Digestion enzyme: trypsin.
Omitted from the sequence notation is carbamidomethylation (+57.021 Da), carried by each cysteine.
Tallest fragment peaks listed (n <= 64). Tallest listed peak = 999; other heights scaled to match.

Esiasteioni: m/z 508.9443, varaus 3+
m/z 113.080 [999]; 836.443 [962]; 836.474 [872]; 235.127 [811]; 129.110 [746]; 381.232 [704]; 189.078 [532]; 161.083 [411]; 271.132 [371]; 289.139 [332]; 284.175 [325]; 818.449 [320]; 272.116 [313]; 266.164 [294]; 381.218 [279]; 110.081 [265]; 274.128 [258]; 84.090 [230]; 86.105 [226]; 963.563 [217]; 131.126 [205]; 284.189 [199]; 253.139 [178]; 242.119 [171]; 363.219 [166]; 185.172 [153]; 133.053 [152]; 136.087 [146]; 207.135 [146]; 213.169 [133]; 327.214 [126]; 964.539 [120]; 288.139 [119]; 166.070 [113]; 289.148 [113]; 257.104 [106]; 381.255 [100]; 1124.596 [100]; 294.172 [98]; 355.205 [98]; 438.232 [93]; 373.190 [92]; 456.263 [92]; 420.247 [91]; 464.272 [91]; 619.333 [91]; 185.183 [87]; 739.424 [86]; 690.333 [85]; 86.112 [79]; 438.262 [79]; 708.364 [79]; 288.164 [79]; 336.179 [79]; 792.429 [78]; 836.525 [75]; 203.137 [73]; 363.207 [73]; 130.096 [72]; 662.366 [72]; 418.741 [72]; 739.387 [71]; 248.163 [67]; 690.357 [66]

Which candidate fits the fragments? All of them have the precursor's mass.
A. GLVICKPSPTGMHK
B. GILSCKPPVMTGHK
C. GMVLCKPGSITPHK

C, that is, GMVLCKPGSITPHK.

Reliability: firm, 99%
Annotated peaks:
284.175,y2
381.218,y3
739.424,y7
836.474,y8
418.741,y8 2+
964.539,y9
1124.596,y10
619.333,y11 2+
288.139,b3
266.164,y2-H2O
363.219,y3-H2O
464.272,y4-H2O
818.449,y8-H2O
336.179,b6-H2O 2+